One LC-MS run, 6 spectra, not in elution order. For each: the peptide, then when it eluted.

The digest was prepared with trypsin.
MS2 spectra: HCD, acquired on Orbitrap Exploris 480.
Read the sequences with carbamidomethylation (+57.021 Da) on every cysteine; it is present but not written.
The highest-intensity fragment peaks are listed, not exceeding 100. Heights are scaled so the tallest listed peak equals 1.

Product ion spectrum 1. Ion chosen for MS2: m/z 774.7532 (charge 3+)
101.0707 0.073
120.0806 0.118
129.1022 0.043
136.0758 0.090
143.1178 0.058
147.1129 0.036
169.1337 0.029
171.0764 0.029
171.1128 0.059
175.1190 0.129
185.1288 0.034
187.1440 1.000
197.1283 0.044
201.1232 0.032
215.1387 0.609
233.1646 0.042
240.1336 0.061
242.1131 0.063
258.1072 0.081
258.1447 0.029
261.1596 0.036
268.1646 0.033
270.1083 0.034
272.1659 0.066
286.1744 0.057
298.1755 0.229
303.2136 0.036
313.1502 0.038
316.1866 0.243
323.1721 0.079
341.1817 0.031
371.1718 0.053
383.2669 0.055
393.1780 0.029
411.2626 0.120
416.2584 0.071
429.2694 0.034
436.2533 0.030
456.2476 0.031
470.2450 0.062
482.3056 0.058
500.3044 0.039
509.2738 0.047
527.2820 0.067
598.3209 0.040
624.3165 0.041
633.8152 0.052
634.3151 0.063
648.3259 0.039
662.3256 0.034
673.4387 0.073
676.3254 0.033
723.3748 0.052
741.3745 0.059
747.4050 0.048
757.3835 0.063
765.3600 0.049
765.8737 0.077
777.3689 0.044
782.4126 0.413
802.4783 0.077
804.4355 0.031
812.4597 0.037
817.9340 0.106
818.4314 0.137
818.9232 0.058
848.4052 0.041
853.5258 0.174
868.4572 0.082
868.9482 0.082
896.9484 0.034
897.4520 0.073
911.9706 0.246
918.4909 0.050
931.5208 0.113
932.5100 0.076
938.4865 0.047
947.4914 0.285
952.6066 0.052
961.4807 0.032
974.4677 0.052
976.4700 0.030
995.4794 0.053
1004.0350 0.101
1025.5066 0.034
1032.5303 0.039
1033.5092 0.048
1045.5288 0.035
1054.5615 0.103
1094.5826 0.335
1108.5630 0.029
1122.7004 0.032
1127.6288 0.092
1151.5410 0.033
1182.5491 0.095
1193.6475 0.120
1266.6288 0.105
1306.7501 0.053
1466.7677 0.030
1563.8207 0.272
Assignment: TLTLASTAPCLVYEEGSLIKR (near certain, 99%)
Matched peaks:
ion	m/z
imm(Y)	136.0758
y(1)	175.1190
internal LA	185.1288
a(2)	187.1440
b(2)-H2O	197.1283
internal SL	201.1232
b(2)	215.1387
internal GSL-H2O	240.1336
internal GSL	258.1447
internal TLA-H2O	268.1646
internal TLA	286.1744
b(3)-H2O	298.1755
y(2)	303.2136
b(3)	316.1866
internal PCL	371.1718
b(4)-H2O	411.2626
b(4)	429.2694
internal PCLV	470.2450
b(5)	500.3044
y(6)	673.4387
y(13)++	782.4126
y(7)	802.4783
y(14)++	817.9340
y(14)++ M+1	818.4314
y(15)++	868.4572
y(16)++	911.9706
y(8)	931.5208
y(17)-H2O++	938.4865
y(17)++	947.4914
y(18)++	1004.0350
y(19)++	1054.5615
y(9)	1094.5826
y(10)	1193.6475
y(12)	1466.7677
y(13)	1563.8207
Retention time: 105.2 min

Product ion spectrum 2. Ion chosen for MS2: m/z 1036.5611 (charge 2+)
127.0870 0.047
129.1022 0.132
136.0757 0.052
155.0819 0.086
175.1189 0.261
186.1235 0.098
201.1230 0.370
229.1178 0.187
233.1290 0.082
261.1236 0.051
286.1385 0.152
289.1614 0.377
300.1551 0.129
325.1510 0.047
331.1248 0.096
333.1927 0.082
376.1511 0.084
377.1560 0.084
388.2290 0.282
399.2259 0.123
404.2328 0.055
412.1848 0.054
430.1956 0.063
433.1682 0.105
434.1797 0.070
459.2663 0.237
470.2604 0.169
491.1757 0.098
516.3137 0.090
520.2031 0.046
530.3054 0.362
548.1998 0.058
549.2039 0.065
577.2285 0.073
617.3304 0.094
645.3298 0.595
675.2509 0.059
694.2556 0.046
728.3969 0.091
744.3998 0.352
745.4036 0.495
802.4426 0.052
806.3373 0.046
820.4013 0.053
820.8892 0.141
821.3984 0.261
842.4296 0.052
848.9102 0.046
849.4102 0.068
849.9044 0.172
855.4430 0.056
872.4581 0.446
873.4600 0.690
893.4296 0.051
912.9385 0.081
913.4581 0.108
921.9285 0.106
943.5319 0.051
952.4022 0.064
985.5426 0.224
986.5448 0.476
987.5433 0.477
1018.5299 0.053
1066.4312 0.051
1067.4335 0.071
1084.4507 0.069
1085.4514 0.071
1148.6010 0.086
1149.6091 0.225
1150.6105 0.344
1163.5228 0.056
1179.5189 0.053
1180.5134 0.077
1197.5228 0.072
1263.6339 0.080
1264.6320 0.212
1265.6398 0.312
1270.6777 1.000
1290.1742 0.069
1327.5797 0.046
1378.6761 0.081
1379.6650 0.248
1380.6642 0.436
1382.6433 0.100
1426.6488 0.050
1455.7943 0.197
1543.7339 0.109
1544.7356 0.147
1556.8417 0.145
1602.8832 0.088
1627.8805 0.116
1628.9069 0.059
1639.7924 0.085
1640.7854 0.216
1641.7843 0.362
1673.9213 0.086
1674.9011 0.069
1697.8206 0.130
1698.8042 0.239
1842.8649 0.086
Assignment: ADLVAFGKPFIANPDLVER (near certain, 99%)
Matched peaks:
ion	m/z
y(1)	175.1189
b(3)	300.1551
b(4)	399.2259
b(5)	470.2604
y(4)	516.3137
b(6)	617.3304
y(6)	728.3969
b(8)	802.4426
y(7)	842.4296
y(8)	913.4581
y(17)++	943.5319
y(11)	1270.6777
y(13)	1455.7943
y(14)	1602.8832
y(15)	1673.9213
Retention time: 110.4 min

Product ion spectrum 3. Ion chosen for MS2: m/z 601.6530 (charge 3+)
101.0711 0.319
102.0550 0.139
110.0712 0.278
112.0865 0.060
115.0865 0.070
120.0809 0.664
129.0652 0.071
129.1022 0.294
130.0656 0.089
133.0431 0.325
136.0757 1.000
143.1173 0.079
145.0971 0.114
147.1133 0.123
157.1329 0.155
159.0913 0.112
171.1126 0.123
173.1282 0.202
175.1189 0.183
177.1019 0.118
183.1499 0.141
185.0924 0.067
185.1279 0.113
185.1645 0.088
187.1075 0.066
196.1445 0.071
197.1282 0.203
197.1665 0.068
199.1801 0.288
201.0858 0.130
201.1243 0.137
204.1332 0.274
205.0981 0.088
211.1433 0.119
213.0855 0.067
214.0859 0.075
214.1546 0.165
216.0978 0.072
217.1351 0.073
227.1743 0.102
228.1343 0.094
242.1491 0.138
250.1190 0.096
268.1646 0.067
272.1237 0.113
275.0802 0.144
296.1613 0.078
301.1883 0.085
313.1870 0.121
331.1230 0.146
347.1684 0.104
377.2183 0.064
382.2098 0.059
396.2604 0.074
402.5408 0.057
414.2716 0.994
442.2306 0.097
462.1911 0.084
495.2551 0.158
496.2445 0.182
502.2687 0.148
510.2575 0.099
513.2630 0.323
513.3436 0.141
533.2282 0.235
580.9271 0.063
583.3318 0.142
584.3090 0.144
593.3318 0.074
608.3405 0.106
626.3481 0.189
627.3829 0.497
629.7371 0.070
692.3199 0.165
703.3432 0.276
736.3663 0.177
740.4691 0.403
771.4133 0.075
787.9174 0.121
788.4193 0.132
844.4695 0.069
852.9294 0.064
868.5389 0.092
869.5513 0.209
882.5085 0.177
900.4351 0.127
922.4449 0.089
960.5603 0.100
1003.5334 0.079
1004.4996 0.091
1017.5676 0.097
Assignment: QLAEAICNYLNVPLGK (near certain, 99%)
Matched peaks:
ion	m/z
a(1)	101.0711
imm(E)	102.0550
y(1)-H2O	129.1022
imm(C(cam))	133.0431
imm(Y)	136.0757
y(1)	147.1133
y(2)-NH3	187.1075
y(2)	204.1332
a(2)	214.1546
b(2)	242.1491
internal PLG	268.1646
internal AEA	272.1237
b(3)-NH3	296.1613
b(3)	313.1870
y(4)-H2O	396.2604
y(4)	414.2716
b(4)	442.2306
b(5)-H2O	495.2551
b(5)-NH3	496.2445
b(5)	513.2630
y(5)	513.3436
b(6)-H2O	608.3405
b(6)	626.3481
y(6)	627.3829
y(7)	740.4691
b(8)	900.4351
y(9)	1017.5676
Retention time: 116.4 min

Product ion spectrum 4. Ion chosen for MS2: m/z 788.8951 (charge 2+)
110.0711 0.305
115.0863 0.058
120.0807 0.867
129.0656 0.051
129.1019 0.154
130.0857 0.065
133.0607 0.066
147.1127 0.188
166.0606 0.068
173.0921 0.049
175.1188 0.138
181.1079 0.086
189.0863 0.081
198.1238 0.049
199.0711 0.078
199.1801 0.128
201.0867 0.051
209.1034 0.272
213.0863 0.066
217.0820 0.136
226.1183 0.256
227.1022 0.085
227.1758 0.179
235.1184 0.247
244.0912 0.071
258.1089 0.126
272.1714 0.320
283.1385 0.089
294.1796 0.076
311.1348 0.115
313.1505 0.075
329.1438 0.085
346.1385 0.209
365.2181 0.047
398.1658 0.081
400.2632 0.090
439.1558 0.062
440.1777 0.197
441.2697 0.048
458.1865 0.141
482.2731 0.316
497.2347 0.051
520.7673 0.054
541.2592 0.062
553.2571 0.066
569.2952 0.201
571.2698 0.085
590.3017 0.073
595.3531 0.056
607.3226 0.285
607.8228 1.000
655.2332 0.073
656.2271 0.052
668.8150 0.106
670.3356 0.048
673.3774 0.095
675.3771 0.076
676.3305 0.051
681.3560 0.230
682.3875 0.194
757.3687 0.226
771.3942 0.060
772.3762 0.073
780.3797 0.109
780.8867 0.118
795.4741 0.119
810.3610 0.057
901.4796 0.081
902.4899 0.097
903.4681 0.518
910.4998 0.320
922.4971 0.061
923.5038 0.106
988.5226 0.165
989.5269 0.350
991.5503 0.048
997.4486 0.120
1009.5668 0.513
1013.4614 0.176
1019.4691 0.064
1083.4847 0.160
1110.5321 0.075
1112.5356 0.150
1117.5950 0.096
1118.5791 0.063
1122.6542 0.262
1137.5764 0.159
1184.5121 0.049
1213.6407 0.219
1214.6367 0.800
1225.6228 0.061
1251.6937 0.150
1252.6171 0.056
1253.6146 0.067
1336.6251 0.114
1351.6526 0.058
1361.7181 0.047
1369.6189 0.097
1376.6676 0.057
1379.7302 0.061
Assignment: DTFPQSLDCLKPR (near certain, 99%)
Matched peaks:
ion	m/z
imm(F)	120.0807
y(1)	175.1188
a(2)	189.0863
b(2)-H2O	199.0711
b(2)	217.0820
y(2)	272.1714
b(3)-H2O	346.1385
y(3)	400.2632
y(10)++	607.3226
y(5)	673.3774
y(6)-NH3	771.3942
prec-NH3++	780.3797
prec-NH3++ M+1	780.8867
y(7)	901.4796
y(8)	988.5226
y(10)	1213.6407
Likely also present: HADDSEPLSM[Oxidation]LAFK (2+), giving y(1) 147.1127, b(2) 209.1034, y(2) 294.1796, y(3) 365.2181, b(4) 439.1558, b(6) 655.2332, y(11) 1253.6146
Retention time: 82.7 min

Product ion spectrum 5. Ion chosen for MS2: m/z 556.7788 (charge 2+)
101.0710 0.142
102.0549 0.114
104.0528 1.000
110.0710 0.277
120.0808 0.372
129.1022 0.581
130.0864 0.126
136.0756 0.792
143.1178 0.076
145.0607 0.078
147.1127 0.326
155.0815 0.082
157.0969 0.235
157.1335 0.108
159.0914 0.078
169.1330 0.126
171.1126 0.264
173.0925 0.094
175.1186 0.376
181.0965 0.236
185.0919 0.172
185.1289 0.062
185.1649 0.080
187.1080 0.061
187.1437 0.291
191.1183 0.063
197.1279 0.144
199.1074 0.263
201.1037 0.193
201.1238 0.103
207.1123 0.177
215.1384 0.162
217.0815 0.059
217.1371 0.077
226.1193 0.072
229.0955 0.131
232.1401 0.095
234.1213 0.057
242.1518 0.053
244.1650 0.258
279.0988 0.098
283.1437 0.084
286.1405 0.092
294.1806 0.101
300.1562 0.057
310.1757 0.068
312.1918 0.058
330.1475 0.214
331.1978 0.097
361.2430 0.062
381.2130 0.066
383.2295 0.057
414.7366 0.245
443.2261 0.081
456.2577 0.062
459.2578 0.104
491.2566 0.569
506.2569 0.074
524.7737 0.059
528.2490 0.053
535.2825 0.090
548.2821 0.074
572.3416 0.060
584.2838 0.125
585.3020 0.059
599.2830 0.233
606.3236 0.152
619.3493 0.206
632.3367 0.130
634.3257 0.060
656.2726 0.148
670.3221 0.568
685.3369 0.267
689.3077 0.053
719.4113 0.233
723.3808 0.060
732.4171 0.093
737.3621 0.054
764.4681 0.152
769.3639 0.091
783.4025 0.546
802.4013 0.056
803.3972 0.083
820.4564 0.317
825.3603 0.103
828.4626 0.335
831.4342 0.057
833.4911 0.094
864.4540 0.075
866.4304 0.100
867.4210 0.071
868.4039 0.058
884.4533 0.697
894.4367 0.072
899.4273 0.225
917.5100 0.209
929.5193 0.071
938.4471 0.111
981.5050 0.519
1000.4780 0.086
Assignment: MPTLAAM[Oxidation]AYK (near certain, 99%)
Matched peaks:
ion	m/z
imm(M)	104.0528
y(1)-H2O	129.1022
y(1)-NH3	130.0864
imm(Y)	136.0756
y(1)	147.1127
a(2)	201.1037
internal PTL-H2O	294.1806
y(2)	310.1757
internal PTL	312.1918
b(3)	330.1475
y(3)	381.2130
internal PTLA	383.2295
y(9)-CH4SO++	459.2578
y(9)++	491.2566
prec-CH4SO++	524.7737
y(4)	528.2490
y(5)-CH4SO	535.2825
b(6)	585.3020
y(5)	599.2830
y(6)-CH4SO	606.3236
y(6)	670.3221
y(7)-CH4SO	719.4113
y(7)	783.4025
y(8)-CH4SO	820.4564
y(8)-NH3	867.4210
y(8)	884.4533
y(9)-CH4SO	917.5100
y(9)	981.5050
Retention time: 64.1 min

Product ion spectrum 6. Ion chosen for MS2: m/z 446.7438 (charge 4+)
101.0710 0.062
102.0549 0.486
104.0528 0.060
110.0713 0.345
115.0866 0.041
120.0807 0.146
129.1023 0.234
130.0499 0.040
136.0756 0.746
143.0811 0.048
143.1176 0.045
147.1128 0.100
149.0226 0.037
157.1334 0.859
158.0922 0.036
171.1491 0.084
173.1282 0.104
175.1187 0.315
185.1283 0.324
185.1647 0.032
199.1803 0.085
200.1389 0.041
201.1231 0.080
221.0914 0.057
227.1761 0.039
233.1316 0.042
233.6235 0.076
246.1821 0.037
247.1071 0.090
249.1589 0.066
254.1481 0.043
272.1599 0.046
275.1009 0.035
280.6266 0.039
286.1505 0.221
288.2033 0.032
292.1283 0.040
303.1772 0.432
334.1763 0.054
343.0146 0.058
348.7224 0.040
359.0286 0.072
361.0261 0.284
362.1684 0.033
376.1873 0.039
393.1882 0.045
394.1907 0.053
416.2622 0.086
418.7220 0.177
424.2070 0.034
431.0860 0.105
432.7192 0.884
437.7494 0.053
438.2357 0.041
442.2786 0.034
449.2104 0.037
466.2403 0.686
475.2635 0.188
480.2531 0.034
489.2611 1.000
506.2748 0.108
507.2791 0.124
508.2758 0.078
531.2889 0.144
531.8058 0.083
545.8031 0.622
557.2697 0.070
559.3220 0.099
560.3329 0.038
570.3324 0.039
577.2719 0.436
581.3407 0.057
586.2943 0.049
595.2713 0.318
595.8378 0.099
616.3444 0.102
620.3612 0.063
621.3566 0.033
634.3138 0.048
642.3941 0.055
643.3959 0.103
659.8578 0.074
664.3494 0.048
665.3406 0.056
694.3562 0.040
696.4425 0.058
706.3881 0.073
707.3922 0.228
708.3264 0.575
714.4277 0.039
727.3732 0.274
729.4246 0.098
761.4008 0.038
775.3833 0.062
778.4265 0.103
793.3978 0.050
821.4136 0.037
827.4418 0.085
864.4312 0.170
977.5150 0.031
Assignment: LREEAQHLLVEYQR (near certain, 99%)
Matched peaks:
ion	m/z
imm(Q)	101.0710
imm(E)	102.0549
imm(H)	110.0713
imm(Y)	136.0756
y(1)-NH3	158.0922
y(1)	175.1187
internal LL-CO	199.1803
internal LL	227.1761
y(3)++	233.6235
y(2)-NH3	286.1505
internal YQ	292.1283
y(2)	303.1772
b(7)-NH3++	424.2070
b(7)++	432.7192
y(3)-NH3	449.2104
y(3)	466.2403
b(8)-H2O++	480.2531
b(8)++	489.2611
b(9)++	545.8031
y(4)-H2O	577.2719
b(11)++	659.8578
y(5)	694.3562
b(6)	727.3732
b(7)	864.4312
b(8)	977.5150
Likely also present: LASIIAM[Oxidation]R (2+), giving b(2) 185.1283, b(3) 272.1599, y(3) 393.1882, y(4) 506.2748, y(6) 706.3881
Retention time: 61.3 min